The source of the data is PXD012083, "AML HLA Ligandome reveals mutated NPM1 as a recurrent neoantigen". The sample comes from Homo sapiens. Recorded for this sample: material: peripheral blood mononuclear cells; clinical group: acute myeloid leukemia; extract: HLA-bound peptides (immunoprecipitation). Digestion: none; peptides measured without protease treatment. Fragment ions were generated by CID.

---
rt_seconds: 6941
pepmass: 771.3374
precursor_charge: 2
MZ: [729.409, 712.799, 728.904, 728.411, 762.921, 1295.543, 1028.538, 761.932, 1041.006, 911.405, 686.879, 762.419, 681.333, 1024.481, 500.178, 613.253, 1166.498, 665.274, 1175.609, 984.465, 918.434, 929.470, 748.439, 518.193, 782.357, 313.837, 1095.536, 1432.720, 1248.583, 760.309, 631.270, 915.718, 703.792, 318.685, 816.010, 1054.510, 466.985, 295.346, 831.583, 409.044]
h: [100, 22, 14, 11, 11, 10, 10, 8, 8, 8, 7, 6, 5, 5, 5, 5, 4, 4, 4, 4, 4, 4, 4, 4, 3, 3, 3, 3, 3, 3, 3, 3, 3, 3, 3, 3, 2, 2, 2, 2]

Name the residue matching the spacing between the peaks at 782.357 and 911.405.
The residue matching the gap of 129.048 is glutamate (E), residue mass 129.043.

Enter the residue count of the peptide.
The peptide is 13 residues long.

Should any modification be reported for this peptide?
No, none to report.

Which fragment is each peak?
y6 782.357
y7 +E 911.405
y8 +L 1024.481
y9 +A 1095.536
b5 518.193
b6 +L 631.270
b7 +E 760.309
b10 +KDY 1166.498
b11 +E 1295.543
b12²⁺ +E 712.799
b5-H2O 500.178
b12-H2O²⁺ 703.792

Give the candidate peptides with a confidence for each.
1. EDMAALEKDYEEV | confident

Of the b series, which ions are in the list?
b5, b6, b7, b10, b11 and b12.